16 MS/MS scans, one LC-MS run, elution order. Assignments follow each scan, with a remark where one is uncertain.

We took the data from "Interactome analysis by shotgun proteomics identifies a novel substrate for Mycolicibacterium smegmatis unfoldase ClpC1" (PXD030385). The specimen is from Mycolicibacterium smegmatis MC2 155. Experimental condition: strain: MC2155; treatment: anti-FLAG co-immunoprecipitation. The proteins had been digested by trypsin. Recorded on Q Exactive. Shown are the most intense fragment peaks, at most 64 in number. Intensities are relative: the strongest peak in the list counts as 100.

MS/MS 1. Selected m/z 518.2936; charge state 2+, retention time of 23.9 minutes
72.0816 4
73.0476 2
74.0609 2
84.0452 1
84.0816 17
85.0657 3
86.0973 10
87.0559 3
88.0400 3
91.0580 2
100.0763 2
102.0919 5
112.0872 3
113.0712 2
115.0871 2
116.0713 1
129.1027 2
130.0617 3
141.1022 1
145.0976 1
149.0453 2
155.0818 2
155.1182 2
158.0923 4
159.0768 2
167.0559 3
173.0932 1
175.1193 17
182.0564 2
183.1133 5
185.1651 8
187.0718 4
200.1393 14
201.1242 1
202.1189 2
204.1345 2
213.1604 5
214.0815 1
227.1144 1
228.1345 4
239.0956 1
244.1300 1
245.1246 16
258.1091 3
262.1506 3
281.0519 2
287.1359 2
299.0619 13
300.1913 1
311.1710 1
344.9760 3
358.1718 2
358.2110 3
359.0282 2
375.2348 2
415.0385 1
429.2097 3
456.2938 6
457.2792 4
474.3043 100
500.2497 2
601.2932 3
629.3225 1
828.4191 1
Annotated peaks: none
Sequence: no confident match
Precursor neutral mass: 1034.573 Da

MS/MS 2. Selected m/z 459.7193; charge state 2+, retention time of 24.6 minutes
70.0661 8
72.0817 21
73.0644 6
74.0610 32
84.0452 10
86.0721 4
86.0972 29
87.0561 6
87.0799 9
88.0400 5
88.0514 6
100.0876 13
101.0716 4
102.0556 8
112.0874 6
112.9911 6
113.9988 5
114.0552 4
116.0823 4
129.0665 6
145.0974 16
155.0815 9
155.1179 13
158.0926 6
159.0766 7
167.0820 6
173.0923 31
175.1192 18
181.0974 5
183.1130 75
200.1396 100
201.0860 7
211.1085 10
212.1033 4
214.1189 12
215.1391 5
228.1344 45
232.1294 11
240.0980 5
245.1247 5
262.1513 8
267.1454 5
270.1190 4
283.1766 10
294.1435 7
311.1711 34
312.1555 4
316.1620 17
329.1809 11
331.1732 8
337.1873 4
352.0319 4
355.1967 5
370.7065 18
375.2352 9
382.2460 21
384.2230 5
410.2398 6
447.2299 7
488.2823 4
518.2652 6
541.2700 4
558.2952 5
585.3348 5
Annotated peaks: 175.12 = y1 +R; 447.23 = y5; 518.27 = y6 +A; 201.09 = b2 +EA; 158.09 = y1-NH3; 102.06 = a1; 173.09 = a2; 74.06 = T immonium; 84.05 = E-H2O immonium; 112.09 = R-NH3 immonium
Sequence: EAAEAGTGGR
Confidence in the match: highly likely
Lower-ranked matches: n/a
PTMs: none; Monoisotopic mass: 917.4203 Da; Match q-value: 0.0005; Source protein: ATP-dependent Clp protease ATP-binding subunit ClpC1 (clpC1, A0R574); Protein's organism: Mycolicibacterium smegmatis; Precursor neutral mass: 917.424 Da

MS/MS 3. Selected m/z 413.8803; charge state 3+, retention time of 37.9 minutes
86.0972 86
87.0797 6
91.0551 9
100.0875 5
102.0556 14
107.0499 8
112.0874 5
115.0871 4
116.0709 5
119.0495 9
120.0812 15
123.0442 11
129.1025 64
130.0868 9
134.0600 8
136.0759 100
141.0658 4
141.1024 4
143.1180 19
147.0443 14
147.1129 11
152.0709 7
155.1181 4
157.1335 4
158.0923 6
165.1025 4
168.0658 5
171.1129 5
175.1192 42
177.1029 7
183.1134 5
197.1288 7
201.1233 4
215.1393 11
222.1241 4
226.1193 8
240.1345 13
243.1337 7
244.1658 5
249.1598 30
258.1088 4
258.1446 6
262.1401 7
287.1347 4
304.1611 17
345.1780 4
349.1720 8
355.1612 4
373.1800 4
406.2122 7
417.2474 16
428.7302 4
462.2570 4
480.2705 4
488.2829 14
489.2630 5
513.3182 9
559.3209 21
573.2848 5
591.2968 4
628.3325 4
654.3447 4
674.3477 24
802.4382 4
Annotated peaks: none
Sequence: no confident match
Precursor neutral mass: 1238.619 Da

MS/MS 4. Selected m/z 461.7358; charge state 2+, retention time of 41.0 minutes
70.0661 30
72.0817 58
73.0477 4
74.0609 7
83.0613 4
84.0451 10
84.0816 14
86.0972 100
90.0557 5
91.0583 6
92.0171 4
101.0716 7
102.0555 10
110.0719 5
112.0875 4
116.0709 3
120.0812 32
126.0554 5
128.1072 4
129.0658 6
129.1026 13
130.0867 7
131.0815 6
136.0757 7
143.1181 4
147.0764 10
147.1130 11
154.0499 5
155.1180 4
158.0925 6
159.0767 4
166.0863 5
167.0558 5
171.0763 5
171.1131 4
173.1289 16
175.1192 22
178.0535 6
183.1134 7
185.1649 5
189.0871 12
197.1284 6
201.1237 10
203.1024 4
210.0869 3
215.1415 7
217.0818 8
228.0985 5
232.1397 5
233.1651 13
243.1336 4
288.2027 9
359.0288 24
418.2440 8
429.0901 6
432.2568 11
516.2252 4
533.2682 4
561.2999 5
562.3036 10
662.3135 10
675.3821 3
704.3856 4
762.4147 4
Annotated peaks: 175.12 = y1 +R; 418.24 = y4 +GSV; 533.27 = y5 +D; 662.31 = y6 +E; 158.09 = y1-NH3; 233.17 = a2; 72.08 = V immonium; 84.05 = E-H2O immonium; 86.10 = L/I immonium; 102.06 = E immonium; 112.09 = R-NH3 immonium; 120.08 = F immonium
Sequence: FIEDGSVR
Confidence in the match: more likely than not
Lower-ranked matches: n/a
Precursor neutral mass: 921.457 Da

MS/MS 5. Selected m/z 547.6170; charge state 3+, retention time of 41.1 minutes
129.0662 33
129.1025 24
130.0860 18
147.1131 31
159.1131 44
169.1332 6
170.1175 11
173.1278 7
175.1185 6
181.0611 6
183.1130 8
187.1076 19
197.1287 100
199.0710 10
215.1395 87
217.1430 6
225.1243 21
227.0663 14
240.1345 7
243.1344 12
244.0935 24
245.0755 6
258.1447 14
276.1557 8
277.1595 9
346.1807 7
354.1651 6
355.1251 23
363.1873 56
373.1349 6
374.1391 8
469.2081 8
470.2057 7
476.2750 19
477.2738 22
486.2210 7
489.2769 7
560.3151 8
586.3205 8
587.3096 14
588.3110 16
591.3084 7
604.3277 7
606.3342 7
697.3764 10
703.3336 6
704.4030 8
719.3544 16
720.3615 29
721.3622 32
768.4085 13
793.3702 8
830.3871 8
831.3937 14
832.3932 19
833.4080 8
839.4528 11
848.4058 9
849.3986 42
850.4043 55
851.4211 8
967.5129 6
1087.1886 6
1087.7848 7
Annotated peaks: 175.12 = y1 +R; 489.28 = y5; 560.32 = y6 +A; 697.38 = y7 +H; 768.41 = y8 +A; 839.45 = y9 +A; 967.51 = y10 +Q; 187.11 = b2 +SV; 719.35 = y15-NH3(2+); 159.11 = a2
Sequence: SVVTTDAQAAHAAGVSR
Confidence in the match: highly likely
Lower-ranked matches: n/a
PTMs: none; Monoisotopic mass: 1639.8278 Da; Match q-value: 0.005; Source protein: Delta(24)-sterol reductase (MSMEG_6283, A0R5R4); Protein's organism: Mycolicibacterium smegmatis; Precursor neutral mass: 1639.829 Da

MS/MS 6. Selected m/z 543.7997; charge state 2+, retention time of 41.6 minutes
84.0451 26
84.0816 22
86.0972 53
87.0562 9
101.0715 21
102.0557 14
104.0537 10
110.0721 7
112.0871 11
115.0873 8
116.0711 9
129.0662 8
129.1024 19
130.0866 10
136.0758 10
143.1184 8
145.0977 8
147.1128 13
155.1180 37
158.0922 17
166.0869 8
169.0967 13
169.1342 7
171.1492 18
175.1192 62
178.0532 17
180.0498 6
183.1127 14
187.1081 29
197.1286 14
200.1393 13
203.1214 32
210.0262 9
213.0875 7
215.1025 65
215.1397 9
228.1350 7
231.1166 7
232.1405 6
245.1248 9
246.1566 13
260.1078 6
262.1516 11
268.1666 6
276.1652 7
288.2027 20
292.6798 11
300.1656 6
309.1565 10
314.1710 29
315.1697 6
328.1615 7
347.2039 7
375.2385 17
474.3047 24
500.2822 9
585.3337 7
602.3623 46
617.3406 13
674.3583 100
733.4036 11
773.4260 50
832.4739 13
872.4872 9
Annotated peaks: 175.12 = y1 +R; 276.17 = y2 +T; 347.20 = y3 +A; 617.34 = y6 +GNV; 674.36 = y7 +G; 773.43 = y8 +V; 872.49 = y9 +V; 215.10 = b2 +VD; 314.17 = b3 +V; 158.09 = y1-NH3; 300.17 = y6-H2O(2+); 187.11 = a2; 328.16 = internal-VGGN; 87.06 = N immonium; 112.09 = R-NH3 immonium
Sequence: VDVVGGNVATR
Confidence in the match: almost certain
Lower-ranked matches: n/a
PTMs: none; Monoisotopic mass: 1085.5829 Da; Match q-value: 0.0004; Source protein: Inosine-5'-monophosphate dehydrogenase (guaB, I7G4D6); Protein's organism: Mycolicibacterium smegmatis; Precursor neutral mass: 1085.585 Da

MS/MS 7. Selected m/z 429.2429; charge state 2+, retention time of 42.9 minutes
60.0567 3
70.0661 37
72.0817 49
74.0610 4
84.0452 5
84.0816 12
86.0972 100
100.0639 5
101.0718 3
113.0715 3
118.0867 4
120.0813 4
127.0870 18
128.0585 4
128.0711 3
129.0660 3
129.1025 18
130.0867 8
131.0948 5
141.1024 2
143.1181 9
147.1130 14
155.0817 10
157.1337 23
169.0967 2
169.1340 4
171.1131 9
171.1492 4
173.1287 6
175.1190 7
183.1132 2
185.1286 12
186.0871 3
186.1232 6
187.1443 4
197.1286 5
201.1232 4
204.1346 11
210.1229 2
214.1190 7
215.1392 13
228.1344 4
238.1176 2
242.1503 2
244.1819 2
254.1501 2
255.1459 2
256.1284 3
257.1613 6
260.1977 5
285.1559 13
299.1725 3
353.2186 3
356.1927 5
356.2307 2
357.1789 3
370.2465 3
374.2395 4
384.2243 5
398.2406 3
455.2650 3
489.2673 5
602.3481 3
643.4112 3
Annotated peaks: 147.11 = y1 +K; 204.13 = y2 +G; 374.24 = y4 +GI; 489.27 = y5 +D; 602.35 = y6 +L; 155.08 = b2 +GP; 256.13 = b3 +T; 129.10 = y1-H2O; 130.09 = y1-NH3; 186.12 = y2-H2O; 356.23 = y4-H2O; 238.12 = b3-H2O; 127.09 = a2; 228.13 = a3; 143.12 = internal-GI-CO; 171.11 = internal-GI; 187.14 = internal-TL-CO; 197.13 = internal-TL-H2O; 215.14 = internal-TL; 70.07 = P immonium; 74.06 = T immonium; 84.08 = K-NH3 immonium; 86.10 = L/I immonium
Sequence: GPTLDGIGK
Confidence in the match: almost certain
Lower-ranked matches: n/a
PTMs: none; Monoisotopic mass: 856.4654 Da; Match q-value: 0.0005; Source protein: Inositol-3-phosphate synthase (ino1, A0R7G6); Protein's organism: Mycolicibacterium smegmatis; Precursor neutral mass: 856.471 Da

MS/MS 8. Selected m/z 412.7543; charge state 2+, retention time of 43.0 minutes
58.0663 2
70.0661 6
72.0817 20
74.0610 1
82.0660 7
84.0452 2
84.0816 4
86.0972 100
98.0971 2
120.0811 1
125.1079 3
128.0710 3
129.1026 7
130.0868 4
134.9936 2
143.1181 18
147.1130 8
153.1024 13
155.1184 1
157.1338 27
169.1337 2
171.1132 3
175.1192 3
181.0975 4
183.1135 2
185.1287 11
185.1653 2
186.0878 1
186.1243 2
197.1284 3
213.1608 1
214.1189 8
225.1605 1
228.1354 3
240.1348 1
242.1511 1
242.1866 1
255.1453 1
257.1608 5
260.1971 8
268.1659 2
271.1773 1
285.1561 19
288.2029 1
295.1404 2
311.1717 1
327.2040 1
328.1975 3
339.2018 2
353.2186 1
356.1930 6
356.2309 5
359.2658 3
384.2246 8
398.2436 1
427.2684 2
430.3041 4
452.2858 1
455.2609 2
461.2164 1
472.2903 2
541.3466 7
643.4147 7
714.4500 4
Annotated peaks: none
Sequence: unassigned
Precursor neutral mass: 823.494 Da

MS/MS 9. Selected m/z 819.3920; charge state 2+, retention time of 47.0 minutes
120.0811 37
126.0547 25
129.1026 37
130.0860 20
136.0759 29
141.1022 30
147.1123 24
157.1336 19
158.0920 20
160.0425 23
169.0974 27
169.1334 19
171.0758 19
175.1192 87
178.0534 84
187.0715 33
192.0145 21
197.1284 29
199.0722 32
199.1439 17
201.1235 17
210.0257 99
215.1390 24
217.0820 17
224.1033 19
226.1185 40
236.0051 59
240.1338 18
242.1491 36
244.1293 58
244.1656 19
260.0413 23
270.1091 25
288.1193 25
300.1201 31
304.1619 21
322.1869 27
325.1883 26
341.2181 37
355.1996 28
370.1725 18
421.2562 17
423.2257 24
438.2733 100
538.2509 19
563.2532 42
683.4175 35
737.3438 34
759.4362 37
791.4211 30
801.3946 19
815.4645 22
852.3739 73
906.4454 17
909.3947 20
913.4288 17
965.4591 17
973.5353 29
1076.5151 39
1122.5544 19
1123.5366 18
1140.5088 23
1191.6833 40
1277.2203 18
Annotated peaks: 175.12 = y1 +R; 322.19 = y2 +F; 421.26 = y3 +V; 791.42 = y7; 906.45 = y8 +D; 1140.51 = y10 +SM(ox); 242.15 = b3 +GAL; 158.09 = y1-NH3; 1076.52 = y10-CH4SO; 120.08 = F immonium
Sequence: GALQQSM(ox)DNNAAVFR
Confidence in the match: highly likely
Lower-ranked matches: n/a
PTMs: oxidation on M7; Monoisotopic mass: 1636.7628 Da; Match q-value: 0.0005; Source protein: Succinate dehydrogenase flavoprotein subunit (sdhA, I7FYK4); Protein's organism: Mycolicibacterium smegmatis; Precursor neutral mass: 1636.769 Da

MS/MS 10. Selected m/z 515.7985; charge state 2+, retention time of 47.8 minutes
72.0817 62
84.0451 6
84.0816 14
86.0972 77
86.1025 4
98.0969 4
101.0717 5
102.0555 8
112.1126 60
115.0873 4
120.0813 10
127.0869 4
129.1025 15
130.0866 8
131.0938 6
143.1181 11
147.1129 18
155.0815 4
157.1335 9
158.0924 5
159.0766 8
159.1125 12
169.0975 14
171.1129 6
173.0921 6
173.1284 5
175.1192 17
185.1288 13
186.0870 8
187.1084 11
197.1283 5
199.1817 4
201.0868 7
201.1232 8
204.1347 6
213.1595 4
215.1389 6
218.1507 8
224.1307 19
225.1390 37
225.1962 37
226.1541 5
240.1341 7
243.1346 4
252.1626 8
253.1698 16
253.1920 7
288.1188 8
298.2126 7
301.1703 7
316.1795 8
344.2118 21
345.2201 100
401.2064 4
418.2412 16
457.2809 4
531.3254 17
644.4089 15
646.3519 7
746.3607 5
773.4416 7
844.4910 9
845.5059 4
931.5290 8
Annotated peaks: 175.12 = y1 +R; 418.24 = y4 +TAA; 531.33 = y5 +L; 644.41 = y6 +L; 844.49 = y8 +AE; 931.53 = y9 +S; 187.11 = b2 +VS; 158.09 = y1-NH3; 169.10 = b2-H2O; 240.13 = b3-H2O; 159.11 = a2; 288.12 = internal-SAE; 401.21 = internal-SAEL; 72.08 = V immonium; 84.05 = E-H2O immonium; 86.10 = L/I immonium; 102.06 = E immonium
Sequence: VSAELLTAAR
Confidence in the match: almost certain
Lower-ranked matches: n/a
PTMs: none; Monoisotopic mass: 1029.5819 Da; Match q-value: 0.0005; Source protein: Electron transfer flavoprotein alpha-subunit (etfA, I7FZT6); Protein's organism: Mycolicibacterium smegmatis; Precursor neutral mass: 1029.582 Da

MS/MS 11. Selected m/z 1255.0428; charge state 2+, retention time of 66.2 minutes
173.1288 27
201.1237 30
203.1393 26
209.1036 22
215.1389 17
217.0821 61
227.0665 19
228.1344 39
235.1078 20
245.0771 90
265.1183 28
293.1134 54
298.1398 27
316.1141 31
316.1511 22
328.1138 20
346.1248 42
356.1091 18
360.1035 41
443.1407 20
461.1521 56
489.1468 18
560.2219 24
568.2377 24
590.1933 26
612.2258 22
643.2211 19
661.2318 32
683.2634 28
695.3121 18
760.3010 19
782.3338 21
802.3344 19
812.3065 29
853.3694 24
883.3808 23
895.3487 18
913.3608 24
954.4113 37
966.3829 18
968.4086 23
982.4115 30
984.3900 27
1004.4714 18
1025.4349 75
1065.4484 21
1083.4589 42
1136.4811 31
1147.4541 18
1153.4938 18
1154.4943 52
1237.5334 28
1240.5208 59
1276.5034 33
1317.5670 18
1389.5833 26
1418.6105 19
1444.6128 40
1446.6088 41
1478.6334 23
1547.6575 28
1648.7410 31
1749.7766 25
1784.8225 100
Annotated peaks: 203.14 = y2 +LA; 1004.47 = y9; 1478.63 = y13; 1648.74 = y15 +GI; 1749.78 = y16 +T; 201.12 = b2 +VT; 316.15 = b3 +D; 560.22 = b5 +ED; 760.30 = b7 +EA; 298.14 = b3-H2O; 173.13 = a2
Sequence: VTDEDEATGIDETEHAETAYELA
Confidence in the match: highly likely
Lower-ranked matches: n/a
PTMs: none; Monoisotopic mass: 2508.0664 Da; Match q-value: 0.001; Source protein: Ammonium transporter (amt, I7FZZ8); Protein's organism: Mycolicibacterium smegmatis; Precursor neutral mass: 2508.071 Da

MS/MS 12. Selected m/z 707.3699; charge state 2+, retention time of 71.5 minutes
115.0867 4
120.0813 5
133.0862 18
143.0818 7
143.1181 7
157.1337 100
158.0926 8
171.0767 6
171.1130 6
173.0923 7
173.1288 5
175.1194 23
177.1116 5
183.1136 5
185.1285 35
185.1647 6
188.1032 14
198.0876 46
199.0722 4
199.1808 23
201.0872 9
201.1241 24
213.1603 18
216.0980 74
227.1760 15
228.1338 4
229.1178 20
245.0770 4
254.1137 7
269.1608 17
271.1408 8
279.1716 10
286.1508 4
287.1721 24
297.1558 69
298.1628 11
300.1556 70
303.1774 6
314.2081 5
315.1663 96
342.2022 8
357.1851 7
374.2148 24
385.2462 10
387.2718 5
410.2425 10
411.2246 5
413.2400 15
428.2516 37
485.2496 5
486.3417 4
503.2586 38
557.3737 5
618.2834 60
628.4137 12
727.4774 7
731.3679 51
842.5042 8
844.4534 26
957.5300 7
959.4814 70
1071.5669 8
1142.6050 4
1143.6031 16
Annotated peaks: 175.12 = y1 +R; 387.27 = y3 +VL; 486.34 = y4 +V; 557.37 = y5 +A; 628.41 = y6 +A; 727.48 = y7 +V; 842.50 = y8 +D; 957.53 = y9 +D; 1071.57 = y10 +N; 1142.61 = y11 +A; 201.09 = b2 +EA; 158.09 = y1-NH3; 413.24 = y8-NH3(2+); 254.11 = b3-H2O; 173.09 = a2
Sequence: EAAANDDVAAVVLR
Confidence in the match: highly likely
Lower-ranked matches: n/a
PTMs: none; Monoisotopic mass: 1412.7260 Da; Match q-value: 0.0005; Source protein: Signal peptide peptidase SppA, 67K type (sppA, A0QSH0); Protein's organism: Mycolicibacterium smegmatis; Precursor neutral mass: 1412.725 Da

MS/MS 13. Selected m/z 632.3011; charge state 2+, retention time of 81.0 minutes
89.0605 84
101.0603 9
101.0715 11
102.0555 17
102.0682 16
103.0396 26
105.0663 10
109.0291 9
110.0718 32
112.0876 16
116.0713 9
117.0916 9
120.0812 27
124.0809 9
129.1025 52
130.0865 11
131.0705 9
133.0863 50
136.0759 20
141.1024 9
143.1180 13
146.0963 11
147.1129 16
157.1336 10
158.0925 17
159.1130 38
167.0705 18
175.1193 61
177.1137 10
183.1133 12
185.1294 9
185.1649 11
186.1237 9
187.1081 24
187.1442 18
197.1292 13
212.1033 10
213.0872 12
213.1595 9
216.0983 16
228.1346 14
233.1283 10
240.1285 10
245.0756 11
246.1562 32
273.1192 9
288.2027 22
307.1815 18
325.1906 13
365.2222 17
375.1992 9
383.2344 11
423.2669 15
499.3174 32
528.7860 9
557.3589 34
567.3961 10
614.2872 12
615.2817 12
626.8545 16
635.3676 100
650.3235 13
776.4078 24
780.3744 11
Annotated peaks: 175.12 = y1 +R; 650.32 = y6; 216.10 = b2 +SQ; 273.12 = b3 +G; 158.09 = y1-NH3; 101.07 = Q immonium; 110.07 = H immonium; 112.09 = R-NH3 immonium; 120.08 = F immonium
Sequence: SQGFGHAAFADR
Confidence in the match: highly likely
Lower-ranked matches: n/a
PTMs: none; Monoisotopic mass: 1262.5792 Da; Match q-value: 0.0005; Source protein: Fatty-acid-CoA ligase FadD6 (fadD6, I7GER0); Protein's organism: Mycolicibacterium smegmatis; Precursor neutral mass: 1262.588 Da

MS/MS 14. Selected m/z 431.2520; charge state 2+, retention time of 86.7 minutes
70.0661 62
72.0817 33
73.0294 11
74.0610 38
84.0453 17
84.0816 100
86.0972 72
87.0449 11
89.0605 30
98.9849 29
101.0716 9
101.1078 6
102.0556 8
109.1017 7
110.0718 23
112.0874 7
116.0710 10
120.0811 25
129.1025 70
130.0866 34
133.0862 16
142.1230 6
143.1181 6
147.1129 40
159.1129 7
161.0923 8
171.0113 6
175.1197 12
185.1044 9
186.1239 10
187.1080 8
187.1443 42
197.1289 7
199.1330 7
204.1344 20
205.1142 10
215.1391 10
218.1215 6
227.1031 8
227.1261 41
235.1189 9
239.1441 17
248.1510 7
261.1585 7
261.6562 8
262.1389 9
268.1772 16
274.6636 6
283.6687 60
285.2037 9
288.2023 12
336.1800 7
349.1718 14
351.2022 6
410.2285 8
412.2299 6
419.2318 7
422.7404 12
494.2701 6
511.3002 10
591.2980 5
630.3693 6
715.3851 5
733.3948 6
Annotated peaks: 147.11 = y1 +K; 204.13 = y2 +G; 351.20 = y3 +F; 733.39 = y6 +RPE; 285.20 = b2 +KR; 511.30 = b4 +PE; 715.39 = b6 +FG; 129.10 = y1-H2O; 130.09 = y1-NH3; 186.12 = y2-H2O; 187.11 = y2-NH3; 268.18 = b2-NH3; 494.27 = b4-NH3; 101.11 = a1; 422.74 = precursor-NH3(2+); 70.07 = P immonium; 84.05 = E-H2O immonium; 84.08 = K-NH3 immonium; 102.06 = E immonium; 112.09 = R-NH3 immonium; 120.08 = F immonium
Sequence: KRPEFGK
Confidence in the match: almost certain
Lower-ranked matches: n/a
PTMs: none; Monoisotopic mass: 860.4868 Da; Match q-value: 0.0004; Source protein: Transcription termination factor Rho (rho, I7G6F1); Protein's organism: Mycolicibacterium smegmatis; Precursor neutral mass: 860.489 Da

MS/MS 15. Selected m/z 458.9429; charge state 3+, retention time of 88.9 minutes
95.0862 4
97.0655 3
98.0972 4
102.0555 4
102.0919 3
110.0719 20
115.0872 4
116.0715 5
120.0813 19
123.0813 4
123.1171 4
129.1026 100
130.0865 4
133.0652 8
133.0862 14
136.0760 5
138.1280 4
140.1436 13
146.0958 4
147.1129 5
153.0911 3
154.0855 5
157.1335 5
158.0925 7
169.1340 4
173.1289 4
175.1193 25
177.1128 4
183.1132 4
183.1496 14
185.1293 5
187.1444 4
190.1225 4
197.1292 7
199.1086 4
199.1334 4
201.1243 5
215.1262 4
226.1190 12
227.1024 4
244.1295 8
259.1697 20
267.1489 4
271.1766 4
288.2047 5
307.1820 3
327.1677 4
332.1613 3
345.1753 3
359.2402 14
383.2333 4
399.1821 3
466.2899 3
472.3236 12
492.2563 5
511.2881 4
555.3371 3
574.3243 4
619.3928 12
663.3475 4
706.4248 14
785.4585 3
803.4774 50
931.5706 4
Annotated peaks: 175.12 = y1 +R; 288.20 = y2 +L; 359.24 = y3 +A; 472.32 = y4 +I; 619.39 = y5 +F; 706.42 = y6 +S; 803.48 = y7 +P; 931.57 = y8 +K; 466.29 = y8(2+); 574.32 = y10(2+) +TD; 158.09 = y1-NH3; 271.18 = y2-NH3; 327.17 = internal-TDK-H2O; 332.16 = internal-PSF; 345.18 = internal-TDK; 120.08 = F immonium
Sequence: KVTDKPSFIALR
Confidence in the match: almost certain
Lower-ranked matches: n/a
PTMs: none; Monoisotopic mass: 1373.8031 Da; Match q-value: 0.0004; Source protein: Transketolase (tkt, A0QWY0); Protein's organism: Mycolicibacterium smegmatis; Precursor neutral mass: 1373.807 Da

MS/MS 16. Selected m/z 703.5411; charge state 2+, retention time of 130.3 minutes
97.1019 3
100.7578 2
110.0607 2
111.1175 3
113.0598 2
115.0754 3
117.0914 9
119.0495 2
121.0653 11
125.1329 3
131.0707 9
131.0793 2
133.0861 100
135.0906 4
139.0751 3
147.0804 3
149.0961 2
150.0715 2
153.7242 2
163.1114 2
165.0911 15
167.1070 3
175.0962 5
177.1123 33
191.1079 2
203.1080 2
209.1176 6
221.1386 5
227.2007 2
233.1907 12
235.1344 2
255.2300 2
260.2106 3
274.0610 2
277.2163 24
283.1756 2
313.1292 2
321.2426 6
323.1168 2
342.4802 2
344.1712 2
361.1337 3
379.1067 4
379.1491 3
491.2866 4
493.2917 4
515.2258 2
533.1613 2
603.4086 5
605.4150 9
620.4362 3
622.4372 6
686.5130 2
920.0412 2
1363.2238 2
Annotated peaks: none
Sequence: none found
Precursor neutral mass: 1405.068 Da